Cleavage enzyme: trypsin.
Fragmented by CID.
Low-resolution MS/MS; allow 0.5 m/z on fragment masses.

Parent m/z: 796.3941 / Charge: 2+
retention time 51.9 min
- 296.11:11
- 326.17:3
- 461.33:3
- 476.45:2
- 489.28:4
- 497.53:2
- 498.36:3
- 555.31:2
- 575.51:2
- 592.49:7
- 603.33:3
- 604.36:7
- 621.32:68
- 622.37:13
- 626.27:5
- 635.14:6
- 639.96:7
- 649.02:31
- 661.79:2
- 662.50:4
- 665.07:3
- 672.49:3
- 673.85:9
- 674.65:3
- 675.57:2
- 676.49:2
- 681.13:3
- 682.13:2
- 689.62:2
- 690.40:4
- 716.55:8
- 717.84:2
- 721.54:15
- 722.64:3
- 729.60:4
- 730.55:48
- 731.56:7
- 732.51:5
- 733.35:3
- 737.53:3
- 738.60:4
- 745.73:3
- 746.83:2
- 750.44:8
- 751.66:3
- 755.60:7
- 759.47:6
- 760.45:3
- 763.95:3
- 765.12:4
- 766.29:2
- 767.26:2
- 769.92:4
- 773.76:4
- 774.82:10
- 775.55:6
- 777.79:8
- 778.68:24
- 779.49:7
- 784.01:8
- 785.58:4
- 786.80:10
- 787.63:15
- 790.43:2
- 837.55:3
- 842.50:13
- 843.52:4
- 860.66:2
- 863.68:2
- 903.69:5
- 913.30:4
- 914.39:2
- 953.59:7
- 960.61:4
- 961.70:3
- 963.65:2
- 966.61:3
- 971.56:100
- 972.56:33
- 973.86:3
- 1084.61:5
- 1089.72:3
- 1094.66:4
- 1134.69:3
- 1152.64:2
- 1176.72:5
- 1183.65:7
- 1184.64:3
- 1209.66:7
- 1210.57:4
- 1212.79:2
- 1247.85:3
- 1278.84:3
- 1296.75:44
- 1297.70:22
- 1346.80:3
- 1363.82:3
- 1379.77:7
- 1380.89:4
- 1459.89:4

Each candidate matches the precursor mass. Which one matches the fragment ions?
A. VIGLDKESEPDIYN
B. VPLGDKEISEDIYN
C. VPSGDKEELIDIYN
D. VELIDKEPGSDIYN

A, sequence VIGLDKESEPDIYN. Matched ions (b and y): 22 for A, 9 for B, 11 for C and 12 for D.

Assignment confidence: 0.99
Fragment assignments:
mz,ion
296.11,y2
621.32,y5
750.44,y6
1209.66,y10
1379.77,y12
498.36,b5
755.60,b7
842.50,b8
971.56,b9
1183.65,b11
1296.75,b12
649.02,b12²⁺
1459.89,b13
730.55,b13²⁺
603.33,y5-H2O
604.36,y5-NH3
737.53,b7-H2O
953.59,b9-H2O
721.54,b13-H2O²⁺
787.63,p-H2O²⁺
622.37,y5+i
843.52,b8+i
972.56,b9+i
1184.64,b11+i
1210.57,y10+i
1297.70,b12+i
1380.89,y12+i